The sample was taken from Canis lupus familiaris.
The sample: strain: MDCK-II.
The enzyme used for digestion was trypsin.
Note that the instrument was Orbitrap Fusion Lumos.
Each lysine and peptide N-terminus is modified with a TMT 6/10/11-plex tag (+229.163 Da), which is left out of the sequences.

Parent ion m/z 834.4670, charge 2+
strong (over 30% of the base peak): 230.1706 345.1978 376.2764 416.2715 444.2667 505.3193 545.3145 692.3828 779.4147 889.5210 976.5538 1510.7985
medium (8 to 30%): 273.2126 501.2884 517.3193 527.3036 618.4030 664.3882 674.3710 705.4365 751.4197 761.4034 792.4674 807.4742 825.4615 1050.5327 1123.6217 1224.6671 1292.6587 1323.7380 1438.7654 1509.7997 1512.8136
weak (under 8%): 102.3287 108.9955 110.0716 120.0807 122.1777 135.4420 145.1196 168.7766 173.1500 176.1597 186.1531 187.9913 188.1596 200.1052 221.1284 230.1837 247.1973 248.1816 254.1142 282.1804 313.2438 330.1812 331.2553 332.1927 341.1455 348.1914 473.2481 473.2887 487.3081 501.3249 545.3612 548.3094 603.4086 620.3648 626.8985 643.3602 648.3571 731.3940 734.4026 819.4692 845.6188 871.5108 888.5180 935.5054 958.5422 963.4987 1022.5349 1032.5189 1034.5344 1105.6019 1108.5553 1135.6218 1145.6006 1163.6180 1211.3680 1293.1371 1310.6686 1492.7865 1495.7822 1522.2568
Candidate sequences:
1) DVTFSPSSIEK | 0.99
Modified residues: only the fixed ones
Molecular formula: C69[13C]8H124N14[15N]2O24
Explained intensity: 78%
Bond coverage: 10 of 10
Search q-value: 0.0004
Protein match: Mesencephalic astrocyte derived neurotrophic factor (MANF, A0A8C0YYF9)
Species: Canis lupus
Precursor neutral mass: 1666.919 Da
Peak assignments: 376.2764 y(1), 505.3193 y(2), 618.4030 y(3), 705.4365 y(4), 792.4674 y(5), 889.5210 y(6), 976.5538 y(7), 1123.6217 y(8), 1224.6671 y(9), 1323.7380 y(10), 345.1978 b(1), 444.2667 b(2), 545.3145 b(3), 692.3828 b(4), 779.4147 b(5), 963.4987 b(7), 1050.5327 b(8), 1163.6180 b(9), 1292.6587 b(10), 487.3081 y(2)-H2O, 871.5108 y(6)-H2O, 958.5422 y(7)-H2O, 1105.6019 y(8)-H2O, 527.3036 b(3)-H2O, 674.3710 b(4)-H2O, 761.4034 b(5)-H2O, 1032.5189 b(8)-H2O, 1145.6006 b(9)-H2O, 416.2715 a(2), 517.3193 a(3), 664.3882 a(4), 751.4197 a(5), 935.5054 a(7), 1022.5349 a(8), 1135.6218 a(9), 825.4615 parent-H2O^2+, 330.1812 internal VTF-H2O, 348.1914 internal VTF, 120.0807 immonium F, 230.1706 intact tag